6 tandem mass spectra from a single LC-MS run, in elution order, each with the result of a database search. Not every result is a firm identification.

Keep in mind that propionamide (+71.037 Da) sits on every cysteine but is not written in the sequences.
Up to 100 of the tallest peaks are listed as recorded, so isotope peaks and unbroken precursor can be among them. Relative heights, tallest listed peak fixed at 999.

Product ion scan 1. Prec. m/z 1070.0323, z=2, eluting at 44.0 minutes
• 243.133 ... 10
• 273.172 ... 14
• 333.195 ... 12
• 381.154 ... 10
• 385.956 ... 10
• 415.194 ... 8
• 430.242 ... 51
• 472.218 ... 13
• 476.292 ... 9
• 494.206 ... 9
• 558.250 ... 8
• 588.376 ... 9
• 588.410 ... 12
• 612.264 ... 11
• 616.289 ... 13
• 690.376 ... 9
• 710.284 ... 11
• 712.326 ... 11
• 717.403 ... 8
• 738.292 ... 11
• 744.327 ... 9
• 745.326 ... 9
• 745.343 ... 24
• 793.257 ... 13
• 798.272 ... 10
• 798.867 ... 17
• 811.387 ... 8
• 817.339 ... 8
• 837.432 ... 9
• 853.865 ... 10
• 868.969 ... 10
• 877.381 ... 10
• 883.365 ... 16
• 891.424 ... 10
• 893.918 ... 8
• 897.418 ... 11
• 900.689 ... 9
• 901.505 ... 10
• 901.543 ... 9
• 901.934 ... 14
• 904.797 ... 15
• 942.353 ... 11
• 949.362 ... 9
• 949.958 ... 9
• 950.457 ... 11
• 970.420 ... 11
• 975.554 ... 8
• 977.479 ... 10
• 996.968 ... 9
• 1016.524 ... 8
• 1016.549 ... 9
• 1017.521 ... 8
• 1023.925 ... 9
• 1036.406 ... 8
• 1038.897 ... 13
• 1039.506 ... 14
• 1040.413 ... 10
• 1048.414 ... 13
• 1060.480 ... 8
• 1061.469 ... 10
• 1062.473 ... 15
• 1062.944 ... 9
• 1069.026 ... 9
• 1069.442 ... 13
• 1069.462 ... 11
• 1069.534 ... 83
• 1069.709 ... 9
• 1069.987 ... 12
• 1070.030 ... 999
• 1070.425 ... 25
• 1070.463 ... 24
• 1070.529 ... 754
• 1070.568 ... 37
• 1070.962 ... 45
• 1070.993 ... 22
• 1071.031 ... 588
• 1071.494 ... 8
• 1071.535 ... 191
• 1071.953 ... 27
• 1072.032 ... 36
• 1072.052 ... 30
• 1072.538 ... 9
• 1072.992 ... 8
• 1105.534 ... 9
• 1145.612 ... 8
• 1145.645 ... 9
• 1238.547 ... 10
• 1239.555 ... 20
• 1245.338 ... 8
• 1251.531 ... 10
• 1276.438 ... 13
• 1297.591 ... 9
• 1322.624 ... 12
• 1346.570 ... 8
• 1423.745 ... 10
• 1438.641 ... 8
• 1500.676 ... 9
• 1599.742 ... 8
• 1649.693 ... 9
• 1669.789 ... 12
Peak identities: 588.376 (y5+), 616.289 (b6+), 745.343 (b7+), 811.387 (y14-NH3++), 901.505 (y8+), 996.968 (b18++), 1016.524 (y9+), 1017.521 (y9+ iso1), 1070.030 (precursor++), 1070.529 (precursor++ iso1), 1105.534 (b10-H2O+), 1238.547 (b11+)
Proposed peptide: LQTASDESYKDPTN(deam)IQLSK (doubtful)
Measured neutral mass: 2138.050 Da

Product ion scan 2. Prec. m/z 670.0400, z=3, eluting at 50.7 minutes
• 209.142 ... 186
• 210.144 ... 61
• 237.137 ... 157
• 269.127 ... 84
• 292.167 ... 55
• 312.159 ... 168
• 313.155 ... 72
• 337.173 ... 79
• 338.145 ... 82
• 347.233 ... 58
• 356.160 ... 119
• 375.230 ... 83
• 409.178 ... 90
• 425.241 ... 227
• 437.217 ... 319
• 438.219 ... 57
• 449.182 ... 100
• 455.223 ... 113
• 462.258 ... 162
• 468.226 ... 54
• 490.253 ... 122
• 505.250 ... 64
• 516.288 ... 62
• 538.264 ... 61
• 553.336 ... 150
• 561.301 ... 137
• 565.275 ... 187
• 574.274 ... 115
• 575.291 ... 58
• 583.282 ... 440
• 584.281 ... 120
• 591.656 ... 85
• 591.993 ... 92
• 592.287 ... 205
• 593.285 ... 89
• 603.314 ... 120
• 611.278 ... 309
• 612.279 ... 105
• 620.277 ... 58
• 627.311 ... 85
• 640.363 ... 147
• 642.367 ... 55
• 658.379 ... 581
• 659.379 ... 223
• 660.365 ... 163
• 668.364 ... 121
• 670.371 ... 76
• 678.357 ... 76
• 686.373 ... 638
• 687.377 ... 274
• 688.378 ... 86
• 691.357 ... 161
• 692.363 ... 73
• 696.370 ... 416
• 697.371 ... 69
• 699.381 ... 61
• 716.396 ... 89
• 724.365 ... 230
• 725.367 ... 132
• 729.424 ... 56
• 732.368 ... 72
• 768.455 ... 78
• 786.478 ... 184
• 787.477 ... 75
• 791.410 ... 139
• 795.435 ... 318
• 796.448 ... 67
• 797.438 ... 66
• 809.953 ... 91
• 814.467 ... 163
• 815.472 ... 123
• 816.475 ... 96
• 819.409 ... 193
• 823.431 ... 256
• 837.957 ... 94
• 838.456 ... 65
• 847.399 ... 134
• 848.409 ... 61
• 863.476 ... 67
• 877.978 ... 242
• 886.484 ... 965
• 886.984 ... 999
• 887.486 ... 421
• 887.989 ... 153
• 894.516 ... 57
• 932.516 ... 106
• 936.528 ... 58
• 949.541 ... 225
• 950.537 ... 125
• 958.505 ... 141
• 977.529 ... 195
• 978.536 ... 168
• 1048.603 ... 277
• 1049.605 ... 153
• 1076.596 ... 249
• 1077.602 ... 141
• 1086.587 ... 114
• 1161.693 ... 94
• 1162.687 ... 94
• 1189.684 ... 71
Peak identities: 209.142 (a2+), 210.144 (a2+ iso1), 237.137 (b2+), 269.127 (internal PGGG), 312.159 (internal PVD), 337.173 (b8-H2O++), 375.230 (y3+), 425.241 (internal PVDL), 455.223 (internal PGGGSV), 490.253 (y4+), 505.250 (b6+), 516.288 (b11++), 574.274 (b7-H2O+), 592.287 (b7+), 593.285 (b7+ iso1), 668.364 (y6-H2O+), 686.373 (y6+), 687.377 (y6+ iso1), 688.378 (y6+ iso2), 691.357 (b8+), 692.363 (b8+ iso1), 796.448 (y7-H2O+), 797.438 (y7-NH3+), 814.467 (y7+), 815.472 (y7+ iso1), 816.475 (y7+ iso2), 819.409 (b9+), 837.957 (y16++), 838.456 (y16++ iso1), 877.978 (y17-NH3++), 886.484 (y17++), 886.984 (y17++ iso1), 887.486 (y17++ iso2), 887.989 (y17++ iso3), 977.529 (y8+), 978.536 (y8+ iso1), 1076.596 (y9+), 1077.602 (y9+ iso1), 1189.684 (y10+)
Proposed peptide: HVPGGGSVQIVYKPVDLS(fo)K (fairly confident)
Formula: C91H146N24O27; Backbone bonds with an ion: 12 of 18; Taxon: Homo sapiens; Measured neutral mass: 2007.098 Da

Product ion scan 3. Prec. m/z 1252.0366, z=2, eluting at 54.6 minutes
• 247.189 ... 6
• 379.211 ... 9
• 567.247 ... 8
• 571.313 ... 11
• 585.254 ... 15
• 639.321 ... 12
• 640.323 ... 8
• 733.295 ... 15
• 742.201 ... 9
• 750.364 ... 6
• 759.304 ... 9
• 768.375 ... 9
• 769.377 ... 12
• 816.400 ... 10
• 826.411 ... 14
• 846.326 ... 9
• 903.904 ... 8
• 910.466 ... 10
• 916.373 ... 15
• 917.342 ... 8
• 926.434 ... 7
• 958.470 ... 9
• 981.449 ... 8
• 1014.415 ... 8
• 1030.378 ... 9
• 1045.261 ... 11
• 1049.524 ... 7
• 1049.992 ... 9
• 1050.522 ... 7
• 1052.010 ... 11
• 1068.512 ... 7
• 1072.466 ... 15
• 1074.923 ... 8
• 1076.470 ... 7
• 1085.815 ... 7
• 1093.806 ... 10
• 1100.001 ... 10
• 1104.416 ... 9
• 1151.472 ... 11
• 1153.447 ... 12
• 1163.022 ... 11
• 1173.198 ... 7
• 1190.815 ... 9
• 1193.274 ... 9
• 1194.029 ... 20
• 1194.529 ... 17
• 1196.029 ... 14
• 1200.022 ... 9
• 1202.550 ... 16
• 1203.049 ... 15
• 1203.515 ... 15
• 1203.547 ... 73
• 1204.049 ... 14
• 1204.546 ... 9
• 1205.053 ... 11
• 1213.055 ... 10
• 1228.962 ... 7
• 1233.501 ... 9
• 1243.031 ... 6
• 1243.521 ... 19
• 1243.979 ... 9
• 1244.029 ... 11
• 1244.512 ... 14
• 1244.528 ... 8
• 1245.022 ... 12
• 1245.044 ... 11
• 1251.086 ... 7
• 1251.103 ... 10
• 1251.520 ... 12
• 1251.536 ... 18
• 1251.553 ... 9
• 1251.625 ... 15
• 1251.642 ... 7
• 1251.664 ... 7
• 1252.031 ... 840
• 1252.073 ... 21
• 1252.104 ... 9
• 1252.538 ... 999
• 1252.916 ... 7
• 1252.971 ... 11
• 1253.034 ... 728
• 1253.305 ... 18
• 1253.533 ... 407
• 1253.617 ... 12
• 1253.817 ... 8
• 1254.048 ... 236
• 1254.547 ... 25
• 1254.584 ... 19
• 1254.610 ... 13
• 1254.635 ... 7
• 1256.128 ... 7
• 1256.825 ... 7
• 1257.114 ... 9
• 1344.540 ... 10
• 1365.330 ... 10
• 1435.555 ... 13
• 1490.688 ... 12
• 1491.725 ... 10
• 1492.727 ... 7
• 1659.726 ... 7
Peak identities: 379.211 (y3+), 585.254 (b5+), 639.321 (y5+), 640.323 (y5+ iso1), 750.364 (y6-H2O+), 759.304 (b7+), 768.375 (y6+), 846.326 (b8+), 926.434 (y8+), 1068.512 (y10+), 1243.031 (precursor-H2O++), 1243.521 (precursor-NH3++), 1244.029 (precursor-NH3++ iso1), 1244.528 (precursor-NH3++ iso2), 1245.022 (precursor-NH3++ iso3), 1252.031 (precursor++), 1252.538 (precursor++ iso1), 1253.034 (precursor++ iso2), 1253.533 (precursor++ iso3), 1435.555 (b13+)
Proposed peptide: TATCHSSSS(ph)PPIDAASAEPYGFR (leaning); TATCHSSS(ph)SPPIDAASAEPYGFR (doubtful)
Taxon: Homo sapiens; Measured neutral mass: 2502.059 Da

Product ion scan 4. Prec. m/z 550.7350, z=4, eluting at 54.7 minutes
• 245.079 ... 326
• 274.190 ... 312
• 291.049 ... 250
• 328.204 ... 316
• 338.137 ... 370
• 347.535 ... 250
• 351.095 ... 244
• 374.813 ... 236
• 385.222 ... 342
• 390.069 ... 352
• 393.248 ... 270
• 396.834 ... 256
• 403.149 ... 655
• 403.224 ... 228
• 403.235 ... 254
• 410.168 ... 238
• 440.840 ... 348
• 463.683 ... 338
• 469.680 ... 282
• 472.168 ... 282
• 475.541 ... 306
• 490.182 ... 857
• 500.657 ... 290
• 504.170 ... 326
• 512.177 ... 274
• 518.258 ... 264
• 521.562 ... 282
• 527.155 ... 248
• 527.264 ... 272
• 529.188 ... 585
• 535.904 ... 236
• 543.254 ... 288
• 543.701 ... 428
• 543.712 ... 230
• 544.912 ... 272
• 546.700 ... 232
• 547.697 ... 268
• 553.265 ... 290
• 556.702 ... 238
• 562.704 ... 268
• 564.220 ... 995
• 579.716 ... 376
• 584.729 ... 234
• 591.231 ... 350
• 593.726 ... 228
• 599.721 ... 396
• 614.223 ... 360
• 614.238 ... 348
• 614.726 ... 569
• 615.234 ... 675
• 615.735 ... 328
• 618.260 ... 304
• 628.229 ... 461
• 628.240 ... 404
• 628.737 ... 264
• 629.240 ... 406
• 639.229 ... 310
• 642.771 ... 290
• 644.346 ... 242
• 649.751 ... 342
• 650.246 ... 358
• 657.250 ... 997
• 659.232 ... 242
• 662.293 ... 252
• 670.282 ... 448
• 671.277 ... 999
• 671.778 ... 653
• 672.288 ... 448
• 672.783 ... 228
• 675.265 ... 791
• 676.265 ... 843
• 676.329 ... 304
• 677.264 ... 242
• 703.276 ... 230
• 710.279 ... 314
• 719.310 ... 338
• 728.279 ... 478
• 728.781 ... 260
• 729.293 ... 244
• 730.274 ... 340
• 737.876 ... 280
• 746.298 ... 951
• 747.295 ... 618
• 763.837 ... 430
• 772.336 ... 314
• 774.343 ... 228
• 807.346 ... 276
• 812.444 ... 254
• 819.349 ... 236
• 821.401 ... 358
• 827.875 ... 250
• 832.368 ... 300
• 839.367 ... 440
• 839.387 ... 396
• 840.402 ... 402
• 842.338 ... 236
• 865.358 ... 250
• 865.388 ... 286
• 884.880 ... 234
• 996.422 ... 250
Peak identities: no ion series assigned
Proposed peptide: no reliable match
Measured neutral mass: 2198.911 Da

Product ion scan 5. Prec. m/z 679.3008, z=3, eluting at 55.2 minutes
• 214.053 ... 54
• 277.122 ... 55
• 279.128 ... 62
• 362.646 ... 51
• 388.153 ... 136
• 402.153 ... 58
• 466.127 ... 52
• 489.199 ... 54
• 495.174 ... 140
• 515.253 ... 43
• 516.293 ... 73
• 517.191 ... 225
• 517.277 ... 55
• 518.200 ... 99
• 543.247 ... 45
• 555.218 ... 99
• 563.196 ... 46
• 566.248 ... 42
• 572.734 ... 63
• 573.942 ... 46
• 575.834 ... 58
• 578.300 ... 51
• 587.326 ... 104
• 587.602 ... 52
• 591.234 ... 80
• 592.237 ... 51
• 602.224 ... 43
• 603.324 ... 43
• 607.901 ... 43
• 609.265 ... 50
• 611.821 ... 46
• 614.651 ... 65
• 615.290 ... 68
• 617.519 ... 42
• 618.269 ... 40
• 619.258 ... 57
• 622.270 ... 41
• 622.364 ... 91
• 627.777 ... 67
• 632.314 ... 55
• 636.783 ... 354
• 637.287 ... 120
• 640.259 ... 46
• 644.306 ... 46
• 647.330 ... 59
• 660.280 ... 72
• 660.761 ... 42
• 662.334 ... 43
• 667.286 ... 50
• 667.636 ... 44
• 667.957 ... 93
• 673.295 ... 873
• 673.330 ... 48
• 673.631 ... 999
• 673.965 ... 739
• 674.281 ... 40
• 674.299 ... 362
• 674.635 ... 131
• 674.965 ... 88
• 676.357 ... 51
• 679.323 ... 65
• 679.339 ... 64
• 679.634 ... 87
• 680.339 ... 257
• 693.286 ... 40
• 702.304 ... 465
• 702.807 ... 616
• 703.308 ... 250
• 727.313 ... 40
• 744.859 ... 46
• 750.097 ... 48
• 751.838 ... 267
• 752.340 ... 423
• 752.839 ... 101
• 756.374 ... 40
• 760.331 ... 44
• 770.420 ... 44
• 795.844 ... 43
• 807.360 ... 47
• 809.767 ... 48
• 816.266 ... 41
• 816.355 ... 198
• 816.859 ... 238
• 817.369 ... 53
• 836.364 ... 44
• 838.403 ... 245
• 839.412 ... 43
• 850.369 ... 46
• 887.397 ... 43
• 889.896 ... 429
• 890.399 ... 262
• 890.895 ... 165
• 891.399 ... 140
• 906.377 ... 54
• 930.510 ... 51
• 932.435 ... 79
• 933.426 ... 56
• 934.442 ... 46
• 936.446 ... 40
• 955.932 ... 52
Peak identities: 388.153 (b3-NH3+), 489.199 (internal EVME), 517.191 (b4-NH3+), 517.277 (y5+), 555.218 (b9-H2O++), 591.234 (b10-NH3++), 619.258 (b11-H2O++), 627.777 (y12-H2O++), 636.783 (y12++), 637.287 (y12++ iso1), 662.334 (y6-H2O+), 673.295 (precursor-H2O+++), 673.631 (precursor-H2O+++ iso1), 673.965 (precursor-H2O+++ iso2), 674.299 (precursor-H2O+++ iso3), 702.304 (y13++), 702.807 (y13++ iso1), 703.308 (y13++ iso2), 751.838 (y14++), 752.340 (y14++ iso1), 752.839 (y14++ iso2), 807.360 (y15-H2O++), 816.355 (y15++), 816.859 (y15++ iso1), 836.364 (b15-H2O++), 838.403 (y8+), 839.412 (y8+ iso1), 889.896 (y16++), 890.399 (y16++ iso1), 890.895 (y16++ iso2), 891.399 (y16++ iso3)
Proposed peptide: QEFEVMED(-h2o)HAGTYGLGDR (doubtful); QEFEVME(-h2o)DHAGTYGLGDR (doubtful)
Measured neutral mass: 2034.881 Da

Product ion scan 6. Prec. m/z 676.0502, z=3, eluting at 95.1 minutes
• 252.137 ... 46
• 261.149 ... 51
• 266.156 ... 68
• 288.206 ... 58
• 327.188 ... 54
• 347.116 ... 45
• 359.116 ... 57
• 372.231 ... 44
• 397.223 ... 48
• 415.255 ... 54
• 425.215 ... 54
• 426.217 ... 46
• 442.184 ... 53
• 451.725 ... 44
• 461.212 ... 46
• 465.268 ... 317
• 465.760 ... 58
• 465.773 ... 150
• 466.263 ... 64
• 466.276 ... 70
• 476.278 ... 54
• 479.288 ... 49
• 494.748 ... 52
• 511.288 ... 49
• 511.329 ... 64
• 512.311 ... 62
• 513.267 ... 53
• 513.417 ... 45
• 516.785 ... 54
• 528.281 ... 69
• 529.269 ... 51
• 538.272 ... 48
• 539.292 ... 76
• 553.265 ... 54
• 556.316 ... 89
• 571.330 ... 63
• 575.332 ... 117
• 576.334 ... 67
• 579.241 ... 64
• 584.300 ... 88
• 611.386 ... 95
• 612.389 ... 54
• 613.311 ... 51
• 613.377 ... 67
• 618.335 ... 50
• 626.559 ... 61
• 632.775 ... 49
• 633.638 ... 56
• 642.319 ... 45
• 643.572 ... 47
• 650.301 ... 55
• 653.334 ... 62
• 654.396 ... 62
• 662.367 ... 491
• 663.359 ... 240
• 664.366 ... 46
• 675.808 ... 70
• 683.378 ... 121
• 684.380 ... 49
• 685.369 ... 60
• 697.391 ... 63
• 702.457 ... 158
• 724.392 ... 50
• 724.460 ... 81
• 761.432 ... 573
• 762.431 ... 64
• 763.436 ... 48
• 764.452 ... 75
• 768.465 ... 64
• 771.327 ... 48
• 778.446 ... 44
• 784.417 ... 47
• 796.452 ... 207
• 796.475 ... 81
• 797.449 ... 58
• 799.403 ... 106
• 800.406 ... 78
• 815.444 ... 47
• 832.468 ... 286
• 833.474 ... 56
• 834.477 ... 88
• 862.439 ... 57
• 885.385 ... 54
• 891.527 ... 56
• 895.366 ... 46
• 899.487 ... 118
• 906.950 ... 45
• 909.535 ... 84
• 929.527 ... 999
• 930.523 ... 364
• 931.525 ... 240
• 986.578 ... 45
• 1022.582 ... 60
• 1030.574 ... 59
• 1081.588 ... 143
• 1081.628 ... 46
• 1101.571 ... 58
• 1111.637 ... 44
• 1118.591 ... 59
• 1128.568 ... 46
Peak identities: 288.206 (y2+), 415.255 (internal ILST), 465.268 (y8++), 465.773 (y8++ iso1), 466.276 (y8++ iso2), 511.329 (b5+), 575.332 (y4+), 576.334 (y4+ iso1), 662.367 (y5+), 683.378 (b7+), 684.380 (b7+ iso1), 761.432 (y6+), 762.431 (y6+ iso1), 763.436 (y6+ iso2), 768.465 (a8+), 778.446 (b8-H2O+), 796.452 (b8+), 797.449 (b8+ iso1), 815.444 (y7-NH3+), 832.468 (y7+), 833.474 (y7+ iso1), 891.527 (b9-H2O+), 909.535 (b9+), 929.527 (y8+), 930.523 (y8+ iso1), 931.525 (y8+ iso2), 1030.574 (y9+)
Proposed peptide: LVIGQN(deam)GILSTPAVSCIIR (leaning); LVIGQ(deam)NGILSTPAVSCIIR (doubtful)
Taxon: Homo sapiens; Measured neutral mass: 2025.129 Da

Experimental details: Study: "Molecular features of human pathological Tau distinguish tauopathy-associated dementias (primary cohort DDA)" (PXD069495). The analysed material came from Homo sapiens. Recorded for this sample: material: cerebral cortex; clinical group: Alzheimer disease; extract: sarkosyl-insoluble fraction. Protease: trypsin. Source instrument: timsTOF Pro.